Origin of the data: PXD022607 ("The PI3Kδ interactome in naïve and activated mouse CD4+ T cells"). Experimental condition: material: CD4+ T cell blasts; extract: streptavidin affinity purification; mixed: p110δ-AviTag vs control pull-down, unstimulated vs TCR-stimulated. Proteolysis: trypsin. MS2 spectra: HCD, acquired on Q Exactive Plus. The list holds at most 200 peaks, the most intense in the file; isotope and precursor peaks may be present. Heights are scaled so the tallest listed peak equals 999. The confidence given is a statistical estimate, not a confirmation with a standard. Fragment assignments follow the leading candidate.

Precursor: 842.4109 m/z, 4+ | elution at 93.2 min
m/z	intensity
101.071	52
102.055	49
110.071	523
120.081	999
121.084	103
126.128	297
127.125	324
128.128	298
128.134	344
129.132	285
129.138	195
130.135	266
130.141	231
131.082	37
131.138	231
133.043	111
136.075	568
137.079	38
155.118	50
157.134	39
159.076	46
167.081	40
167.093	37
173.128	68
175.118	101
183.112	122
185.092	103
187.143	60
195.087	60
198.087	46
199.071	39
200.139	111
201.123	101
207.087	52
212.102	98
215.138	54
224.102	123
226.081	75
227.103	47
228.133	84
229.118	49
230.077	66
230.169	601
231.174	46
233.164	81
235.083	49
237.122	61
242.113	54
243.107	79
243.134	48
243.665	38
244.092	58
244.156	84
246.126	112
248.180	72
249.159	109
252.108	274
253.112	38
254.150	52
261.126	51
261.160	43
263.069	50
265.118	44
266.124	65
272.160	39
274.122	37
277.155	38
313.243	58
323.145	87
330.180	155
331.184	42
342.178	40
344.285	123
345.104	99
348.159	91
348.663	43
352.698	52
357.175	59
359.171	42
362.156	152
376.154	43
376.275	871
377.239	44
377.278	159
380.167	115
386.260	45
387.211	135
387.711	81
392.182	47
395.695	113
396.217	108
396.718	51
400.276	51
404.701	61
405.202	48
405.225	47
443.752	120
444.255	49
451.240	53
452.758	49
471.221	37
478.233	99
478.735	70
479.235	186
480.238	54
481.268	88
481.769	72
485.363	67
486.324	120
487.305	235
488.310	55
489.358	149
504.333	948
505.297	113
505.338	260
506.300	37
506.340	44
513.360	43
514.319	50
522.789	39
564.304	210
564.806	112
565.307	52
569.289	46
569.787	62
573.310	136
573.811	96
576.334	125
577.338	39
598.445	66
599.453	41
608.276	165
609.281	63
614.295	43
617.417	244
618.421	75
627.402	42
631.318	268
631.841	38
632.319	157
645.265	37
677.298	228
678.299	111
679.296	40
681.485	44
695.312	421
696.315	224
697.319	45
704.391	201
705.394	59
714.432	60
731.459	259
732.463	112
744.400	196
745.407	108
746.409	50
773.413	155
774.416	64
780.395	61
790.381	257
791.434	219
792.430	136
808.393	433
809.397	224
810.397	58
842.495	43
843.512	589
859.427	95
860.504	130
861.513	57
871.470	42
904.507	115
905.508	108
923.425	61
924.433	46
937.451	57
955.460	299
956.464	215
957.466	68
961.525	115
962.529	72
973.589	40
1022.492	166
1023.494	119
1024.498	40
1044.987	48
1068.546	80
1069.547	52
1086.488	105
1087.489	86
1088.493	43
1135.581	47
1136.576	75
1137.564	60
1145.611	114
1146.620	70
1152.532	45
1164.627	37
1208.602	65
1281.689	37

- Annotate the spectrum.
  101.071	imm Q
102.055	imm E
110.071	imm H
120.081	imm F
121.084	imm F 13C
126.128	reporter
127.125	reporter
128.128	reporter
128.134	reporter
129.132	reporter
129.138	reporter
130.135	reporter
130.141	reporter
131.082	int SA-CO
131.138	reporter
133.043	imm C(cam)
136.075	imm Y
137.079	imm Y 13C
159.076	int SA
167.093	int GH-CO
173.128	int SI-CO
183.112	int SI-H2O
195.087	int GH
200.139	int QV-CO
201.123	int SI
215.138	int IE-CO
226.081	int EN-H2O
228.133	int QV
229.118	int VE
230.169	tag ion
231.174	tag ion 13C
233.164	int IF-CO
235.083	b2-NH3
243.107	int NQ
243.134	int IE
244.092	int EN
244.156	y2-NH3^2
246.126	int C[+57.0215]I-CO
252.108	b2
253.112	b2 13C
254.150	int LSA-H2O
261.160	int IF
263.069	int DM[+15.9949]
266.124	int HQ
272.160	int LSA
274.122	int C[+57.0215]I
323.145	int GHQ
342.178	int NQV
348.159	b6^2
348.663	b6^2 13C
357.175	int QVE
362.156	b3-H2O
376.154	int IDM[+15.9949]
376.275	y1
377.278	y1 13C
380.167	b3
395.695	b7-H2O^2
404.701	b7^2
405.202	b7^2 13C
451.240	a4
471.221	int NQVE
478.233	b8^2
478.735	b8^2 13C
479.235	b4
480.238	b4 13C
486.324	y2-H2O
504.333	y2
505.338	y2 13C
506.340	y2 13C2
569.289	b10-H2O^2
569.787	b10-H2O^2 13C
608.276	b5
609.281	b5 13C
617.417	y3
618.421	y3 13C
631.841	y8-H2O^2
677.298	b6-H2O
678.299	b6-H2O 13C
695.312	b6
696.315	b6 13C
697.319	b6 13C2
714.432	y4-NH3
731.459	y4
732.463	y4 13C
780.395	a7
790.381	b7-H2O
808.393	b7
809.397	b7 13C
810.397	b7 13C2
860.504	y5
861.513	y5 13C
937.451	b8-H2O
955.460	b8
956.464	b8 13C
957.466	b8 13C2
973.589	y6
1068.546	b9
1069.547	b9 13C
1137.564	b10-H2O
1208.602	b11-H2O

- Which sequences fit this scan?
  HNQVESIFLSAIDM[+15.9949]YGHQFC[+57.0215]IENLQK[+229.1629]
Conf.: fairly confident

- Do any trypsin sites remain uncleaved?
  It has none.

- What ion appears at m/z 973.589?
  You are looking at y6 at m/z 973.589, which corresponds to the last 6 residues (IENLQK), charge 1+.

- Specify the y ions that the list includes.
  y1, y2, y3, y4, y5 and y6.